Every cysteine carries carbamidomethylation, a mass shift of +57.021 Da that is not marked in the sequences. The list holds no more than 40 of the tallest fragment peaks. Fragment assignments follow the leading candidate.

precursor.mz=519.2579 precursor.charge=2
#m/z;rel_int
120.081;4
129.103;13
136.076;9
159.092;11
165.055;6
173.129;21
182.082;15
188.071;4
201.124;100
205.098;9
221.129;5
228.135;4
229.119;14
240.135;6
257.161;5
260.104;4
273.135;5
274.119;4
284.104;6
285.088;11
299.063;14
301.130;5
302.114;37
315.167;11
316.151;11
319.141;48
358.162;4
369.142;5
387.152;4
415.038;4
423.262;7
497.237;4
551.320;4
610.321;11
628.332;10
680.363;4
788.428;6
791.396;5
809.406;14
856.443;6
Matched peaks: 182.082 (y1 +Y), 423.262 (y3 +KL), 551.320 (y4 +Q), 680.363 (y5 +E), 809.406 (y6 +E), 229.119 (b2 +DI), 358.162 (b3 +E), 856.443 (b7), 791.396 (y6-H2O), 201.124 (a2), 369.142 (int(EEQ-H2O)), 387.152 (int(EEQ)), 136.076 (Y immonium)
Hits: {"DIEEQKLY": "90%"}
Modifications: none
Formula: C46H72N10O17
Monoisotopic mass: 1036.5077 Da
Precursor error: -6.2 ppm
Order taken from the database: D1-I2, K6-L7

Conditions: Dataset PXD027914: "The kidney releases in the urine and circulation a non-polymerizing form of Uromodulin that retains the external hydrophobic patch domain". The biological material was derived from Homo sapiens. Sample details: method: Orbitrap Fusion Lumos, chymotrypsin digest, EThcD. The proteins underwent chymotrypsin digestion. MS2 fragmentation method: HCD.